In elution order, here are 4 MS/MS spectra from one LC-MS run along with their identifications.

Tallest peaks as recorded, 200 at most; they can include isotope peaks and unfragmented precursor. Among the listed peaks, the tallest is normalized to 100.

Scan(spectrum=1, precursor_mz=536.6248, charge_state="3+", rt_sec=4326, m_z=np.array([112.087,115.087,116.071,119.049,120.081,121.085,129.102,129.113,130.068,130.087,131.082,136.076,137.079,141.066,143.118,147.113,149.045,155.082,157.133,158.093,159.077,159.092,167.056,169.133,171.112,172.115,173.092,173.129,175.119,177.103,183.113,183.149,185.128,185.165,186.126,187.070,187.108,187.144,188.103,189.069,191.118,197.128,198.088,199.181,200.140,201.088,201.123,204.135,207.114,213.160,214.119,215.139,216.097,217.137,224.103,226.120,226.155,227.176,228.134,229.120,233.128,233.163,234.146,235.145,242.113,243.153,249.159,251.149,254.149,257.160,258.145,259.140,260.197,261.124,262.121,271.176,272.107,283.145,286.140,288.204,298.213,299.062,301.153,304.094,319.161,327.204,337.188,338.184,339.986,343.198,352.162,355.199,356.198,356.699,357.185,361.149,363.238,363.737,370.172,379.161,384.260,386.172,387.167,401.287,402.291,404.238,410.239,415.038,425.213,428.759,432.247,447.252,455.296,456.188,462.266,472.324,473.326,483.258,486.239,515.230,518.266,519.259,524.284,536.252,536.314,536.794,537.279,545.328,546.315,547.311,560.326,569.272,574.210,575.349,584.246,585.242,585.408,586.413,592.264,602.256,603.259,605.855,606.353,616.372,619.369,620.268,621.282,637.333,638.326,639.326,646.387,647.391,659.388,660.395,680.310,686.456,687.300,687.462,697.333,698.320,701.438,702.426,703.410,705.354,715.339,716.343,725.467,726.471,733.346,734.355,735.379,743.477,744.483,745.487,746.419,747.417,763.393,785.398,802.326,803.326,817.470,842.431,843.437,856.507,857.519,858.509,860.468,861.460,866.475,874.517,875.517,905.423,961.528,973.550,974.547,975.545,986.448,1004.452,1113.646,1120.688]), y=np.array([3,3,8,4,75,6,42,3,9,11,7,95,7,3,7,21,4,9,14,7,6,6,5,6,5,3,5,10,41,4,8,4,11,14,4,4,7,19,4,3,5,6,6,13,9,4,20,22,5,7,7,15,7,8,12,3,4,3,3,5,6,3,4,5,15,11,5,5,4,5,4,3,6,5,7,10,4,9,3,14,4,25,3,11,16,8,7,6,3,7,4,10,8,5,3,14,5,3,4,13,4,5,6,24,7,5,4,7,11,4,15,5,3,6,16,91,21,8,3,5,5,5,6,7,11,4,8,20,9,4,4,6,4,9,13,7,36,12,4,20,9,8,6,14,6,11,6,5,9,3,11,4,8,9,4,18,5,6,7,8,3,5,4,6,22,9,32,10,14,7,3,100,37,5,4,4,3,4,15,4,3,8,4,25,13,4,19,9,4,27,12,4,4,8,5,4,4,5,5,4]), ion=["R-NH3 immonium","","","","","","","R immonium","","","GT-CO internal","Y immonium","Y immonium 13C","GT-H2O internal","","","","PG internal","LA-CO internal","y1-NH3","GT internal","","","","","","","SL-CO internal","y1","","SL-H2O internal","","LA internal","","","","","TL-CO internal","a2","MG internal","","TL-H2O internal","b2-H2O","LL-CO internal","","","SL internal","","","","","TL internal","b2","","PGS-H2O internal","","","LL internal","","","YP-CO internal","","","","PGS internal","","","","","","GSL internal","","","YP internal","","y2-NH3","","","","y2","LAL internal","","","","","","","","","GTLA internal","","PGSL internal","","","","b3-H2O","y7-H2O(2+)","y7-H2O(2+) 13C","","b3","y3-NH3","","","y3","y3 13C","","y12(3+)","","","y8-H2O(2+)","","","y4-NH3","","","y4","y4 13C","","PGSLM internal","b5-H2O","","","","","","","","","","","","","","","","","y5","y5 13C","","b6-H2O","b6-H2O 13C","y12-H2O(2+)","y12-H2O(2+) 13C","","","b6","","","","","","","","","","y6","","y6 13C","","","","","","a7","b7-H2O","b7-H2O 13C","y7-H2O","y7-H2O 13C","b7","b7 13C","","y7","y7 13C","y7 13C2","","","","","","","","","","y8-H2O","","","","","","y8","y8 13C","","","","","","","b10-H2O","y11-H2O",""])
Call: QSYPGSLMGTLALLR with an M+1 precursor
Assignment confidence: firm, 99%

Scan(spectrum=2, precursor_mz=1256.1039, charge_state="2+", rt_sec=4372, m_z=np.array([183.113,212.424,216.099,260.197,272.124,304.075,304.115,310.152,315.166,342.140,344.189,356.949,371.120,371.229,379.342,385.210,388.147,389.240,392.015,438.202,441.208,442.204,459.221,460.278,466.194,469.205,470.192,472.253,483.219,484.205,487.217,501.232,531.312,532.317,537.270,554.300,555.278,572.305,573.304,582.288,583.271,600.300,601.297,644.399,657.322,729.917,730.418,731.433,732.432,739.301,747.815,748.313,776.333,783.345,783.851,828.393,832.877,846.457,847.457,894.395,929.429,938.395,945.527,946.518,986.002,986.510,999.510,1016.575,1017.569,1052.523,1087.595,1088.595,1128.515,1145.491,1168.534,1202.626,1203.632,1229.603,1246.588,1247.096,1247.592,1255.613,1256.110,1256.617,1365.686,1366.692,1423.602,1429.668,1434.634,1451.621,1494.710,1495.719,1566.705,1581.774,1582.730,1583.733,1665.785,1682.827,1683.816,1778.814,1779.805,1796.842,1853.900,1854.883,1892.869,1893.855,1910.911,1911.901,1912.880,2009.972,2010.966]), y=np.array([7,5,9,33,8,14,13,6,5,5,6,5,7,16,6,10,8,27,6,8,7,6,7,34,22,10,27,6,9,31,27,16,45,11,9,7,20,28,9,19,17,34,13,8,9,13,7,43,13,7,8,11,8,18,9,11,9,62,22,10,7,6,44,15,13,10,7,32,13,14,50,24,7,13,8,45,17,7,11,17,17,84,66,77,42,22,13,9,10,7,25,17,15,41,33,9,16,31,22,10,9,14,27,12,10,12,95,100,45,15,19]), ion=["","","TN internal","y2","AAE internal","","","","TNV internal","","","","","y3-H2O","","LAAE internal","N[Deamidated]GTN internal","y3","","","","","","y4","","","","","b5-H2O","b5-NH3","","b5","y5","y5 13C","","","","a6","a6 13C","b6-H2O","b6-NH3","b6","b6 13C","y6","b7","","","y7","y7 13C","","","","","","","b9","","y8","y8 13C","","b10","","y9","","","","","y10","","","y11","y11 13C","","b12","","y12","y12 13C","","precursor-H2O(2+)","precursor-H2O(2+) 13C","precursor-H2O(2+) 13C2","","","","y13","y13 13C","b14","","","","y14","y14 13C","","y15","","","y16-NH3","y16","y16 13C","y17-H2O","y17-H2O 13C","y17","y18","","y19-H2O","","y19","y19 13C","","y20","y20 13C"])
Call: LN[Deamidated]GTNVGGNTSEYDAAVDSLAAEIK with an M+1 precursor
Assignment confidence: good, 90%

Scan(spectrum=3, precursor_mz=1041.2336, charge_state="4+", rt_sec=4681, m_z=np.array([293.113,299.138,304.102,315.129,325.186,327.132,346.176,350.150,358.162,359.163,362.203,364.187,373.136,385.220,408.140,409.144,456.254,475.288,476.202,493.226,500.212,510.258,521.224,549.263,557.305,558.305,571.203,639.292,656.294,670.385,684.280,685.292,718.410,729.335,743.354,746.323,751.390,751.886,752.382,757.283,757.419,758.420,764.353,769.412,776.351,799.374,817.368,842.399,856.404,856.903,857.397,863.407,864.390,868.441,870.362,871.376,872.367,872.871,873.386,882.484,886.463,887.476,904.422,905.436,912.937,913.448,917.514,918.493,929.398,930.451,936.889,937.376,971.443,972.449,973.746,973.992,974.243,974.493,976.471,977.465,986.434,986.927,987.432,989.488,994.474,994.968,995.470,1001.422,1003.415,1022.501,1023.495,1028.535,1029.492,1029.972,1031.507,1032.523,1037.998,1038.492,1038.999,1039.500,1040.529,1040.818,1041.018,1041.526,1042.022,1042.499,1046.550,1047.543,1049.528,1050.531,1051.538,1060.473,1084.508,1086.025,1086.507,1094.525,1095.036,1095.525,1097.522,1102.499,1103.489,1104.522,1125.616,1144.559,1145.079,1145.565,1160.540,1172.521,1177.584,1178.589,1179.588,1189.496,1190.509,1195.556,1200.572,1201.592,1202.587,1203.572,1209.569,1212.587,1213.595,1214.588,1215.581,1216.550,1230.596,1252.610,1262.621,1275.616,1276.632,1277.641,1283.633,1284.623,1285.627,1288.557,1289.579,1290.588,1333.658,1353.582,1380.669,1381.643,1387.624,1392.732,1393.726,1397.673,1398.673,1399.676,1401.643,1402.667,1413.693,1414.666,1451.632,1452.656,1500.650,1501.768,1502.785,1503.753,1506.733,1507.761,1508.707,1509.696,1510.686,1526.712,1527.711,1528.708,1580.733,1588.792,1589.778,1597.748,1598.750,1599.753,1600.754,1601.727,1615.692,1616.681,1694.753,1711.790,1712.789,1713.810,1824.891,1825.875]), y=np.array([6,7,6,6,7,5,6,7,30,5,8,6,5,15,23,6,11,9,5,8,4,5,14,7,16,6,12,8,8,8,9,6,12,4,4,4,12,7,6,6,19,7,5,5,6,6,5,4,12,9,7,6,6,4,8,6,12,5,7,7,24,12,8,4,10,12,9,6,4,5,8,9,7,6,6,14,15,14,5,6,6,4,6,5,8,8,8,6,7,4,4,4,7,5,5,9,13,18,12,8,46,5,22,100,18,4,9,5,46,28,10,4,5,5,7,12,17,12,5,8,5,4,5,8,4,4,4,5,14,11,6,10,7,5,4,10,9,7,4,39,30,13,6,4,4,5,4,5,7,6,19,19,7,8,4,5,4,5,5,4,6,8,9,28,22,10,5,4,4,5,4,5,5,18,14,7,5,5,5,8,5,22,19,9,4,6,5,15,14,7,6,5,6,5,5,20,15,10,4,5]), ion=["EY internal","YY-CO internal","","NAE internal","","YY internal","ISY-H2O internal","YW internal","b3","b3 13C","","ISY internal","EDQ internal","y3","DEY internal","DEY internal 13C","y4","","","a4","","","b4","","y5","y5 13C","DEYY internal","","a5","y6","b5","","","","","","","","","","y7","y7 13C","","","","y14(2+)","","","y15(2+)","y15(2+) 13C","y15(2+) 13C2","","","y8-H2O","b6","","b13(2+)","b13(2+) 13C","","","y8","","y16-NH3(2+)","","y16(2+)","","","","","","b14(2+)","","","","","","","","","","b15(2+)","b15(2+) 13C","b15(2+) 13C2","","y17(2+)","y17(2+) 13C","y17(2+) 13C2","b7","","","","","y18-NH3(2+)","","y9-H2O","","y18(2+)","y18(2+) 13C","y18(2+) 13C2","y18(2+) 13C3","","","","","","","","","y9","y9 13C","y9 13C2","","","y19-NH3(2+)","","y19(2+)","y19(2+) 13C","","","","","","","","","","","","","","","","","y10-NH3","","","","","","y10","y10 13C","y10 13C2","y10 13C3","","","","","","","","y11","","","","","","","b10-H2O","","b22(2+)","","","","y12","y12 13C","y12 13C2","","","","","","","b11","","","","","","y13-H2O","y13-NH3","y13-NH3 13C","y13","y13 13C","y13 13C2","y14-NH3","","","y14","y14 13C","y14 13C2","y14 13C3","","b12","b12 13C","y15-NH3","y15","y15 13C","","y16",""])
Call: IDEYYWMNQKEDQEVISYLNAENAYYESLTAHTK with an M+3 precursor
Assignment confidence: firm, 99%

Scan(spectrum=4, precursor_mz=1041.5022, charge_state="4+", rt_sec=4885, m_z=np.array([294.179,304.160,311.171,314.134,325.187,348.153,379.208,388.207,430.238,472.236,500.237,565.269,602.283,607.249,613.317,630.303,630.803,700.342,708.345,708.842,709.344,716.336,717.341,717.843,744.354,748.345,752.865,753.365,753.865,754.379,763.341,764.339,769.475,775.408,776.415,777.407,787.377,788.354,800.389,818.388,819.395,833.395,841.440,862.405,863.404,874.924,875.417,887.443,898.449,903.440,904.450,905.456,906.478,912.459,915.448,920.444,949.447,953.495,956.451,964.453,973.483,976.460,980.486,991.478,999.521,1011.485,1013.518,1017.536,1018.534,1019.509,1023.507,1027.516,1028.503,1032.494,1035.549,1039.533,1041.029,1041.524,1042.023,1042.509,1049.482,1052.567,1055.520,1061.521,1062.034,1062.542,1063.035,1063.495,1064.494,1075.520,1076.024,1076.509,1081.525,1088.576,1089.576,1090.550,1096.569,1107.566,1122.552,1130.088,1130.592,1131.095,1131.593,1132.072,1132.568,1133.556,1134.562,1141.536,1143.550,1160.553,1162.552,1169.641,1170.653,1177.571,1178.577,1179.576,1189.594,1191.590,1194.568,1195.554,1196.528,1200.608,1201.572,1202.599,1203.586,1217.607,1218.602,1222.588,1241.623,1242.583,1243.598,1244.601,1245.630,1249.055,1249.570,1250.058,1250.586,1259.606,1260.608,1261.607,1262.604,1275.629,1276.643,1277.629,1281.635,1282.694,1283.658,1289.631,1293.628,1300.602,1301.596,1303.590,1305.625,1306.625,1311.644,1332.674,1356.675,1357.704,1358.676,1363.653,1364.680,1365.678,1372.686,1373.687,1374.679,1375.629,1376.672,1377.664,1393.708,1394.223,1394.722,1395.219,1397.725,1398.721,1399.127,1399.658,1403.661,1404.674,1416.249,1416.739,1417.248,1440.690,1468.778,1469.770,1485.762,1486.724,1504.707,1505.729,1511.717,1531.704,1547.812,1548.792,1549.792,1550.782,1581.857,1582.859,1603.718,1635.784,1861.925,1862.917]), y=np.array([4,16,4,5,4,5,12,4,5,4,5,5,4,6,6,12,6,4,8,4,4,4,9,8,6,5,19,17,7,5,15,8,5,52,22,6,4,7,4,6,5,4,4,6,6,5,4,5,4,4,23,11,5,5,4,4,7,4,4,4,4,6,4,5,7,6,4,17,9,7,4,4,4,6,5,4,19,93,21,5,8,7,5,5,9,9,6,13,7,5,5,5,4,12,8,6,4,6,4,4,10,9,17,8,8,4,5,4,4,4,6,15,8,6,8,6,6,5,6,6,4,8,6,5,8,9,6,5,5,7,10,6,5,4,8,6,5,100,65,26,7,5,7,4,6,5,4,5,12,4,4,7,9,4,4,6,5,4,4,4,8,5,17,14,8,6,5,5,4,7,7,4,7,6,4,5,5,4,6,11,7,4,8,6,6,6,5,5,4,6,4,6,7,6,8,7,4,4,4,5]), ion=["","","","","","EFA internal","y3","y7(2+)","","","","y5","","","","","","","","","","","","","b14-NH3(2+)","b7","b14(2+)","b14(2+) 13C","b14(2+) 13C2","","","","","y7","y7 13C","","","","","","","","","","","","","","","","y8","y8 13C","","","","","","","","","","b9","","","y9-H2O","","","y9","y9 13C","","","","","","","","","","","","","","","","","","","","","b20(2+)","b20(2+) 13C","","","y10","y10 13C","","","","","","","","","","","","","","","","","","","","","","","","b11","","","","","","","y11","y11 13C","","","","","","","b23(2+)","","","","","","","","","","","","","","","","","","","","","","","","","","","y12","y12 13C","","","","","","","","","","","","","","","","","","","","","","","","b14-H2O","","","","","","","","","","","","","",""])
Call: LAGFETEVEFAPGRTDATQEMTDVEAFEALEPIADGFR with an M+3 precursor
Assignment confidence: good, 85%
Next best: anything else (speculative, 15%)

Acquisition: organism=Maribacter sp. MAR_2009_72. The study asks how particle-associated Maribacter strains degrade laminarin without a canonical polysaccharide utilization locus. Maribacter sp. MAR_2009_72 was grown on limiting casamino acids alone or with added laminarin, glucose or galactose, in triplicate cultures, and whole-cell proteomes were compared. Recorded for this sample: strain: MAR_2009_72 (DSM 29384); material: cells; medium: HaHa_100V with 0.3 g/L casamino acids; treatment: galactose; dose: 2 g/L; time: harvest at OD600 0.25. The proteins had been digested by trypsin. Fragmentation was carried out by HCD, with Q Exactive HF as the instrument.